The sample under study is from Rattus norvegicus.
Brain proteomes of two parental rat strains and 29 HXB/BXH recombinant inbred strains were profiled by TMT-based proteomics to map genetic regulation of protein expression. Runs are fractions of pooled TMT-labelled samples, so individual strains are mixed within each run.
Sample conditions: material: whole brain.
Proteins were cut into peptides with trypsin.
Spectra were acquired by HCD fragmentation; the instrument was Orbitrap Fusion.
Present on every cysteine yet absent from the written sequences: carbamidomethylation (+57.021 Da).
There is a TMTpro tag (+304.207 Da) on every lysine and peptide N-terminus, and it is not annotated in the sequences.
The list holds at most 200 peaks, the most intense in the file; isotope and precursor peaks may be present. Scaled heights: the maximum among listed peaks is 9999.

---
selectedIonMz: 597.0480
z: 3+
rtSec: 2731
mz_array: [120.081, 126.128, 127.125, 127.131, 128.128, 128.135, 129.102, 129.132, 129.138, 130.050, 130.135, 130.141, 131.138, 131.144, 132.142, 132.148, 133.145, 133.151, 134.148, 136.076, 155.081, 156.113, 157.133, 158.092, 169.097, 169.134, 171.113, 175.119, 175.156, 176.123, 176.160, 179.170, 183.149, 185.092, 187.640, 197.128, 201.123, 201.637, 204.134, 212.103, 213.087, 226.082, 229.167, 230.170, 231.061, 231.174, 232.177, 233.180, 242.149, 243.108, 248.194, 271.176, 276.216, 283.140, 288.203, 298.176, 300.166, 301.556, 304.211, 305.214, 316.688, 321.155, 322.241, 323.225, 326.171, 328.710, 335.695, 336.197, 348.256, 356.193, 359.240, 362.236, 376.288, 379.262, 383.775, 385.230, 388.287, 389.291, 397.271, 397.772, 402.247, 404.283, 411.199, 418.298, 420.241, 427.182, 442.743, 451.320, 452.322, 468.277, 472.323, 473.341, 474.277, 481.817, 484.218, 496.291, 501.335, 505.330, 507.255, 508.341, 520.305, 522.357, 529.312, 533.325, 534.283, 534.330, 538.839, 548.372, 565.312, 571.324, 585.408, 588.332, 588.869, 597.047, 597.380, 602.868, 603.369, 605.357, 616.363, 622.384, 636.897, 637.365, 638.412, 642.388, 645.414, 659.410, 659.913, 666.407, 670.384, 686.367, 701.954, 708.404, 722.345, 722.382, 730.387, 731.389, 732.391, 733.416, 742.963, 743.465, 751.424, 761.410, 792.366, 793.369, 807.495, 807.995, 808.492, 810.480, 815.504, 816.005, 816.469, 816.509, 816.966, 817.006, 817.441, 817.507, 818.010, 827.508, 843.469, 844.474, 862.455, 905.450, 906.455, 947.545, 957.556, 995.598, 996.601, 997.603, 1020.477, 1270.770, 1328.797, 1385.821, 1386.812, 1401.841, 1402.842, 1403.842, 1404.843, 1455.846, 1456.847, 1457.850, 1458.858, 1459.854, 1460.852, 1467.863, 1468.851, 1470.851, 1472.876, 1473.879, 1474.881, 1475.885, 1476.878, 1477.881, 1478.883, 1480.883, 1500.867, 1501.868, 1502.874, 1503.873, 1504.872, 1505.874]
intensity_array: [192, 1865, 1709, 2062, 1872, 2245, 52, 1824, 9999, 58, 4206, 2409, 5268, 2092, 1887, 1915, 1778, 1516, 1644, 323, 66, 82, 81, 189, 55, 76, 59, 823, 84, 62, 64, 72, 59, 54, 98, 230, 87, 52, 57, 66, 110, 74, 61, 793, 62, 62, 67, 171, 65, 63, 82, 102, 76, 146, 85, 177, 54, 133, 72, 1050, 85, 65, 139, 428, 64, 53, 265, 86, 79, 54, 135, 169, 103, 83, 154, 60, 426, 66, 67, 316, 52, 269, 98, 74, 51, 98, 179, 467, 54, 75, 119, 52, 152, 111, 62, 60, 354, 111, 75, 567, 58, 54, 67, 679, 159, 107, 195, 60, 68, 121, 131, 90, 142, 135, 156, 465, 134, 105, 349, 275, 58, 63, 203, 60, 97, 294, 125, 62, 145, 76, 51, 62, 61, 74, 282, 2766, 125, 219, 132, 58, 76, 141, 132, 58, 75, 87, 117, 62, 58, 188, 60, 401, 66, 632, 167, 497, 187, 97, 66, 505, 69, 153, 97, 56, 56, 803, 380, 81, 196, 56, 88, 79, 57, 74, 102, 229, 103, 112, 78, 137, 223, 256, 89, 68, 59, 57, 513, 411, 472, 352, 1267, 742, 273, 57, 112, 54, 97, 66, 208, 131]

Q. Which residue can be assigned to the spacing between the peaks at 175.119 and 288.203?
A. The two peaks differ by 113.084; this matches leucine or isoleucine (L/I), residue mass 113.084.

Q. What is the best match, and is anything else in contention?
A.
1. GKPANQLLALR [99%]

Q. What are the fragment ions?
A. {"126.13": "tag reporter", "127.13": "tag reporter", "127.13": "tag reporter", "128.13": "tag reporter", "128.14": "tag reporter", "129.13": "tag reporter", "129.14": "tag reporter", "130.14": "tag reporter", "130.14": "tag reporter", "131.14": "tag reporter", "131.14": "tag reporter", "132.14": "tag reporter", "132.15": "tag reporter", "133.15": "tag reporter", "133.15": "tag reporter", "134.15": "tag reporter", "158.09": "y1-NH3", "175.12": "y1", "176.12": "y1 13C", "271.18": "y2-NH3", "288.20": "y2", "305.21": "cleaved tag", "359.24": "y3", "362.24": "b1", "397.77": "b2²⁺", "472.32": "y4", "481.82": "b4²⁺", "538.84": "b5²⁺", "585.41": "y5", "597.05": "precursor³⁺", "597.38": "precursor³⁺ 13C", "602.87": "b6²⁺", "603.37": "b6²⁺ 13C", "659.41": "b7²⁺", "659.91": "b7²⁺ 13C", "742.96": "b9-NH3²⁺", "743.47": "b9-NH3²⁺ 13C", "810.48": "y7-NH3", "827.51": "y7", "995.60": "y9", "996.60": "y9 13C", "997.60": "y9 13C2"}

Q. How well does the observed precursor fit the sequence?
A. The calculated m/z is 597.0483, so the error is -0.5 ppm.

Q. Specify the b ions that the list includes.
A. b1, b2, b4, b5, b6 and b7.